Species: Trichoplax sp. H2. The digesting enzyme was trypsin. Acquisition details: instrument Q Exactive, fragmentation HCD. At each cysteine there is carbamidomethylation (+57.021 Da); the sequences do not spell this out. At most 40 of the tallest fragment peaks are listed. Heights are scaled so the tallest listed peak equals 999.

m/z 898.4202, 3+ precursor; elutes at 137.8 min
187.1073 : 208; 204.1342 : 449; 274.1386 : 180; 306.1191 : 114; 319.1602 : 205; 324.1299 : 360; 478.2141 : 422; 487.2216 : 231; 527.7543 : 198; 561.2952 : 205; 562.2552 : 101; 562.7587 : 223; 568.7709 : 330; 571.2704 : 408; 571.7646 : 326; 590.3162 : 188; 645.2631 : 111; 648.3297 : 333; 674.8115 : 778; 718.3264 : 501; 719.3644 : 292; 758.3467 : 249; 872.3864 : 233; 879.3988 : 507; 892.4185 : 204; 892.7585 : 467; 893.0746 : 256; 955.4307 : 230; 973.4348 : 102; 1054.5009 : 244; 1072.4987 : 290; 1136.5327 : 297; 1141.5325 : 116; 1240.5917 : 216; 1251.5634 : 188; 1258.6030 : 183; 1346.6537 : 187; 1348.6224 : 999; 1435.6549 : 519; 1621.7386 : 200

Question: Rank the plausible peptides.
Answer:
1. EGHTGYLNTVSVSPDGSLCASGGKDGK - confident, 99%

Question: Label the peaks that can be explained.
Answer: 187.1073 = y2-NH3; 204.1342 = y2; 274.1386 = internal SVS; 306.1191 = b3-H2O; 319.1602 = y3; 324.1299 = b3; 478.2141 = b9-H2O(2+); 487.2216 = b9(2+); 527.7543 = b10-H2O(2+); 561.2952 = y6; 568.7709 = y12(2+); 571.2704 = b11-H2O(2+); 571.7646 = b11-NH3(2+); 645.2631 = b6; 648.3297 = y7; 674.8115 = y14(2+); 718.3264 = y15(2+); 719.3644 = y8; 758.3467 = b7; 872.3864 = b8; 879.3988 = y9; 892.4185 = parent-H2O(3+); 892.7585 = parent-H2O(3+) 13C; 955.4307 = b9-H2O; 973.4348 = b9; 1054.5009 = b10-H2O; 1072.4987 = b10; 1136.5327 = y12; 1141.5325 = b11-H2O; 1240.5917 = b12-H2O; 1251.5634 = y13; 1258.6030 = b12; 1348.6224 = y14; 1435.6549 = y15; 1621.7386 = y17

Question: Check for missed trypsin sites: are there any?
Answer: Total missed: 1 (after K24).